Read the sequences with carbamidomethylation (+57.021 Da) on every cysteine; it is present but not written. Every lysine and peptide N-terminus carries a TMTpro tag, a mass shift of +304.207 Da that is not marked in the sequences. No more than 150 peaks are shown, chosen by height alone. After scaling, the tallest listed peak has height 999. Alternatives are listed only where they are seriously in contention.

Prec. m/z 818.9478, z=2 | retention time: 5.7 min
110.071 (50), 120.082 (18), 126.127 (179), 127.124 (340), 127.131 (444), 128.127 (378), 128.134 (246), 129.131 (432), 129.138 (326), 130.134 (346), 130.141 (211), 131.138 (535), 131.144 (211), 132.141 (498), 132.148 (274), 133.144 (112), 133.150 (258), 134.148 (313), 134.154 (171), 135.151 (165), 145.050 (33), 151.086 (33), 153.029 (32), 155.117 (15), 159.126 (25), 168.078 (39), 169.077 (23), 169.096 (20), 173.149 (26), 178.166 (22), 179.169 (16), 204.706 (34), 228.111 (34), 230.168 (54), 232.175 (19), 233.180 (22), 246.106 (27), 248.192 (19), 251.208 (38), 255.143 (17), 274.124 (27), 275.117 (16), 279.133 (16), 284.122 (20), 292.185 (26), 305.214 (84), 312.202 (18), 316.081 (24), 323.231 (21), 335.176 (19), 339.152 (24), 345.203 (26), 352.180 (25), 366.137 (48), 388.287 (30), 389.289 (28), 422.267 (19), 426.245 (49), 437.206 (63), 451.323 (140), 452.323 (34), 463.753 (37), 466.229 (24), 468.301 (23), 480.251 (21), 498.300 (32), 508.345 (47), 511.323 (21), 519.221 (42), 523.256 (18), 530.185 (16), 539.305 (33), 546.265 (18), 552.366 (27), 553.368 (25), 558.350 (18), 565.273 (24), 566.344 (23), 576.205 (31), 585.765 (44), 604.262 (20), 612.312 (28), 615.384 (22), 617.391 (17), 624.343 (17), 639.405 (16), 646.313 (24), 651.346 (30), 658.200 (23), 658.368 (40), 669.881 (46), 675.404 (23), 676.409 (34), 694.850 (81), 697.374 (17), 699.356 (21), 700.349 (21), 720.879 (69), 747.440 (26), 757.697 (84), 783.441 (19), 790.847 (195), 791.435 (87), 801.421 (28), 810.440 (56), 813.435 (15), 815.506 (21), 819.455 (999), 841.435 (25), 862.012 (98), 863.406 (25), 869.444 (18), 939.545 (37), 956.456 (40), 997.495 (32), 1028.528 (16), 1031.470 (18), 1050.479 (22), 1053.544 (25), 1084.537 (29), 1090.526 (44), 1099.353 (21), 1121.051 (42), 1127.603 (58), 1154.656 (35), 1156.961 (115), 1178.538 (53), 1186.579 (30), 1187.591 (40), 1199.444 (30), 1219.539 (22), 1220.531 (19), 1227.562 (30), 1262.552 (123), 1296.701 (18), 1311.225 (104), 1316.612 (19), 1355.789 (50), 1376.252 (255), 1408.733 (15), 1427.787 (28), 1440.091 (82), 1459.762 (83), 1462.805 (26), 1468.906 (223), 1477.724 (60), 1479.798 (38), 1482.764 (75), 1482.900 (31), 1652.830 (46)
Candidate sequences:
1. FSCLGTTDK - strong, 90%
Elemental formula: C59[13C]14H119N13[15N]4O22S
Error: +1.4 ppm
Share of listed intensity explained: 52%
Bonds covered: 5 of 8
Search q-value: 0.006
Species: Homo sapiens
Observed mass: 1635.881 Da
Order not fixed by the main ion series: F1-S2, L4-G5
Explained peaks: 120.082 [imm. F], 126.127 [tag reporter], 127.124 [tag reporter], 127.131 [tag reporter], 128.127 [tag reporter], 128.134 [tag reporter], 129.131 [tag reporter], 129.138 [tag reporter], 130.134 [tag reporter], 130.141 [tag reporter], 131.138 [tag reporter], 131.144 [tag reporter], 132.141 [tag reporter], 132.148 [tag reporter], 133.144 [tag reporter], 133.150 [tag reporter], 134.148 [tag reporter], 134.154 [tag reporter], 135.151 [tag reporter], 305.214 [intact tag], 451.323 [y1], 452.323 [y1 isotope], 511.323 [a2], 539.305 [b2], 566.344 [y2], 699.356 [b3], 810.440 [prec-17(2+)], 869.444 [b5], 1053.544 [b7-18], 1186.579 [b8], 1187.591 [b8 isotope]

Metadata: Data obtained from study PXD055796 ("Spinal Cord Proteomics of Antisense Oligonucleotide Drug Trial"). Organism(s): Homo sapiens. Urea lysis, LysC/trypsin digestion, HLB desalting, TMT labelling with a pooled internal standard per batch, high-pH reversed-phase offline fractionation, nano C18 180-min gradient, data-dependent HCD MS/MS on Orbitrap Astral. Cleaved with trypsin. Spectra from Orbitrap Astral, fragmentation method HCD.